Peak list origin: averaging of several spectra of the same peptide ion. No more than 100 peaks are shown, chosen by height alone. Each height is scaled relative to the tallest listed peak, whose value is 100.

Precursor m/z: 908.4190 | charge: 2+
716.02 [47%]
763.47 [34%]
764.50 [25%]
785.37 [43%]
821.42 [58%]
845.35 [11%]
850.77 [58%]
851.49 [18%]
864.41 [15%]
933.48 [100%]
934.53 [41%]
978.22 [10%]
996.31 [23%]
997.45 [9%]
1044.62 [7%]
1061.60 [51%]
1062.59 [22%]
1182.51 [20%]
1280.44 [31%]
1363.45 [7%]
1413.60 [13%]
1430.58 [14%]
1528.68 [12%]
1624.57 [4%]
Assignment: SSIDS[+79.9663]NAQLGNITM[+15.9949]LR [confident, 99%]
Elemental formula: C70H123N22O30PS | Bonds covered: 7 of 15
Annotated peaks:
- y(13)-H3PO4^2+, 716.02
- y(6), 763.47
- b(8)-H3PO4, 785.37
- y(14)^2+, 821.42
- y(8), 933.48
- y(8) iso1, 934.53
- b(9)-H2O, 978.22
- b(9), 996.31
- b(9) iso1, 997.45
- y(9)-NH3, 1044.62
- y(9), 1061.60
- y(9) iso1, 1062.59
- b(12)-H3PO4, 1182.51
- b(12), 1280.44
- b(13)-H2O, 1363.45
- y(12), 1413.60
- b(14)-H3PO4 or y(13)-H3PO4, 1430.58
- y(13) or b(14), 1528.68

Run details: organism=Plasmodium falciparum. The data were collected using CID fragmentation. Low-resolution MS/MS; allow 0.5 m/z on fragment masses.